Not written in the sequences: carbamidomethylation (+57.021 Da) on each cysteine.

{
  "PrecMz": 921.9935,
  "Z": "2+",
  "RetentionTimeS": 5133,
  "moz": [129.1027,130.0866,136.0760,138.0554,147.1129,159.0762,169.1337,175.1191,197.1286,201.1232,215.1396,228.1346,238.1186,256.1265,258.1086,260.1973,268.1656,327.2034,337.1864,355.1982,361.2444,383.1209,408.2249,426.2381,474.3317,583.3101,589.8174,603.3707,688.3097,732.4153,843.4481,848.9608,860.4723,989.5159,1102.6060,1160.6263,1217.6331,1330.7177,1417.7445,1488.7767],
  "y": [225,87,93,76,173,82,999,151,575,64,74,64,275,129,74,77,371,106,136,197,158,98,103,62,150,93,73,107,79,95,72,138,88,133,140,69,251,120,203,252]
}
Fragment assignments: y1 = 147.1129, y2 = 260.1973, y3 = 361.2444, y4 = 474.3317, y5 = 603.3707, y6 = 732.4153, y7 = 860.4723, y8 = 989.5159, y9 = 1102.6060, y10 = 1217.6331, y11 = 1330.7177, y12 = 1417.7445, y13 = 1488.7767, b2 = 159.0762, b3 = 256.1265, b4 = 355.1982, b5 = 426.2381, y1-H2O = 129.1027, y1-NH3 = 130.0866, y7-NH3 = 843.4481, b3-H2O = 238.1186, b4-H2O = 337.1864, b5-H2O = 408.2249, a3 = 228.1346, a4 = 327.2034, internal PV-CO = 169.1337, internal PV = 197.1286, internal SL = 201.1232, internal LT = 215.1396, internal EQ = 258.1086, internal PVA = 268.1656, internal PVASLD = 583.3101
Leading candidate: GTPVASLDLEQEELTIK, confident, 99%
Modifications: none
Chemical formula: C80H135N19O30
Calculated monoisotopic mass: 1841.9622 Da
Bonds covered: 15 of 16
Protein's organism: Felis catus

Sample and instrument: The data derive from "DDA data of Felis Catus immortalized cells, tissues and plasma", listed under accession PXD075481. Sample: Felis catus. Resource study building a PeptideAtlas of the domestic cat proteome from immortalized feline cell lines, several tissues and serum using DDA proteomics. Tissues come from a single healthy cat, acquired as technical replicate runs; the aim is identification coverage, not comparison between groups. Conditions of this sample: material: brain tissue; health: healthy. Cleaved with trypsin. Instrument: Q Exactive HF, HCD.